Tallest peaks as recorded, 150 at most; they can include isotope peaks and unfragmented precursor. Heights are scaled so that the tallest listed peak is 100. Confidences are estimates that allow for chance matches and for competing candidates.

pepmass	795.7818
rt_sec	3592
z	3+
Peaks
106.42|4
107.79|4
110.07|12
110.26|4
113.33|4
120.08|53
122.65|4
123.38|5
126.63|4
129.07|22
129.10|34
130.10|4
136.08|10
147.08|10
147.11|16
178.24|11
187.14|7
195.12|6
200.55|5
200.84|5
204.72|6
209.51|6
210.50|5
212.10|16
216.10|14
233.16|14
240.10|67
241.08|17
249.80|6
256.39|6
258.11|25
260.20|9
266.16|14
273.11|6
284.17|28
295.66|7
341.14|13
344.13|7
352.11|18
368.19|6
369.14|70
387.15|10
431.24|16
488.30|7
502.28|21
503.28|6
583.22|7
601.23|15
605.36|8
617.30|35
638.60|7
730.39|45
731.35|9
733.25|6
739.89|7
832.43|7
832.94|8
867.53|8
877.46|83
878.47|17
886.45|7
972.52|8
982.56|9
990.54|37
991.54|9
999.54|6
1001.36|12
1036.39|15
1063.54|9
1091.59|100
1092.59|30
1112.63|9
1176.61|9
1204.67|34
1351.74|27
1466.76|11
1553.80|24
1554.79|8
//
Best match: KGLGVADLLDKVLLEADM(+15.99)LDLK, 0.90
PTMs: oxidation on M18 | Chemical formula: C106H185N25O34S | Calculated mass: 2384.3236 Da | Mass error: -0.0 ppm | Matched intensity: 10% | Cleavages seen: 7 of 21 | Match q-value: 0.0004 | Source protein: Translation initiation factor IF-2 (infB, A0AAJ3VBH2) | Taxon: Prevotella intermedia | Order not shown by the fragments: K1-L9, K11-V12, L14-M18, L19-D20
Peak labels:
- 147.11: y1
- 260.20: y2
- 488.30: y4
- 1063.54: y9
- 1176.61: y10
- 867.53: b9
- 982.56: b10
- 605.36: b12(2+)
- 129.10: y1-18
- 886.45: y8-64
- 1112.63: y10-64
Likely interfering peptide: EQEMTSQSDFITLFIDAFHK (3+, m/z 796.38): b2 258.11, y2 284.17, b3 387.15, y3 431.24, y4 502.28, y5 617.30, y6 730.39, y7 877.46, y8 990.54, b9 1036.39, y9 1091.59, y10 1204.67, y11 1351.74, y12 1466.76, y13 1553.80

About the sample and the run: The sample is from Prevotella intermedia ATCC 25611 = DSM 20706. Conditions of this sample: strain: ATCC 25611; medium: brain-heart infusion and tryptic soy broth with hemin, vitamin K and cysteine; time: 24 h growth. Enzyme: trypsin. Mass spectrometer: Orbitrap Fusion Lumos.